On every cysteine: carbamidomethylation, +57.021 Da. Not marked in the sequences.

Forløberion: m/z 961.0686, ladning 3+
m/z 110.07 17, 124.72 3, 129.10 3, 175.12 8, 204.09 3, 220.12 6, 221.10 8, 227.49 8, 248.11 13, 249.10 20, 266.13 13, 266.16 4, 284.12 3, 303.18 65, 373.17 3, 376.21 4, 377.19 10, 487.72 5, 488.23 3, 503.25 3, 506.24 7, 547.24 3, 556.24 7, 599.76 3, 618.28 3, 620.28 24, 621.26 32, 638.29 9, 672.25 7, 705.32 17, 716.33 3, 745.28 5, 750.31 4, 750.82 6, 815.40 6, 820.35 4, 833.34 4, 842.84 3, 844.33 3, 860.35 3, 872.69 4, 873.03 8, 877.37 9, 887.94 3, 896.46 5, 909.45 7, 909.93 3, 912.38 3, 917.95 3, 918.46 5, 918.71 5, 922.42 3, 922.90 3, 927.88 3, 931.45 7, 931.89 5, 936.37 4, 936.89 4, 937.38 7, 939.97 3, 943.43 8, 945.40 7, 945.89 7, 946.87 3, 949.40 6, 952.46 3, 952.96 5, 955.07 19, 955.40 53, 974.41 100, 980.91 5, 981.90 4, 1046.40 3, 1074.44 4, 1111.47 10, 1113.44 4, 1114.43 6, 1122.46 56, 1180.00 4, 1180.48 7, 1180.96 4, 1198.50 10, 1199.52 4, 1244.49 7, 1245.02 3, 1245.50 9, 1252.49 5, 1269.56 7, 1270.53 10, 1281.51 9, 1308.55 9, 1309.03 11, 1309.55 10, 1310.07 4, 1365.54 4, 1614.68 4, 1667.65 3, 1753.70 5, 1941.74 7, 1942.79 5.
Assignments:
y1 +R: 175.12
y2 +Q: 303.18
y4 +ED: 547.24
y5 +A: 618.28
y6 +S: 705.32
y7 +D: 820.35
y8 +G: 877.37
y9 +P: 974.41
y9^2+: 487.72
y10 +H: 1111.47
y10^2+: 556.24
y11 +S: 1198.50
y11^2+: 599.76
y12 +A: 1269.56
y14^2+ +TE: 750.31
y15 +D: 1614.68
y17^2+ +CV: 937.38
y18^2+ +S: 980.91
y21^2+ +PGE: 1122.46
y23^2+ +ED: 1244.49
y24^2+ +K: 1308.55
b2 +QH: 266.13
b5 +KED: 638.29
y8-NH3: 860.35
y11-H2O: 1180.48
y18-H2O: 1942.79
y21-H2O^2+: 1113.44
b2-H2O: 248.11
b2-NH3: 249.10
b3-H2O: 376.21
b3-NH3: 377.19
b4-NH3: 506.24
b5-H2O: 620.28
b5-NH3: 621.26
b12-NH3: 1365.54
b15-H2O^2+: 833.34
b16-NH3: 1753.70
b17-H2O^2+: 945.40
b17-NH3^2+: 945.89
b24-NH3^2+: 1281.51
p-H2O^3+: 955.07
p-NH3^3+: 955.40
internal PGE: 284.12
internal KED: 373.17
immonium H: 110.07
y14^2+ isotope: 750.82
Peptide: QHKEDPGESCVDTEASHPGDSAEDQR (99%)
Modified residues: only the fixed ones; Molecular formula: C113H173N37O50S; Calculated mass: 2880.1853 Da; Explained intensity: 70%; Bonds covered: 18 of 25; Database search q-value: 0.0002; Protein: LRR binding FLII interacting protein 1 (LRRFIP1, A0A3Q1MHP5); Protein positions: 556-581; Protein's organism: Bos taurus

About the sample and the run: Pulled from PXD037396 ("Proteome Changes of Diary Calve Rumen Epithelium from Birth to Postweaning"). Organism: Bos taurus. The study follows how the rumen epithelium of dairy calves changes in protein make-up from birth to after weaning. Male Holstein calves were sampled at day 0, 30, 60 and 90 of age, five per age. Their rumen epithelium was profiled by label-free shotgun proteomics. The sample: strain: Holstein; material: rumen epithelium. Proteins were proteolysed with trypsin. Mass spectrometer Q Exactive HF, fragmentation HCD.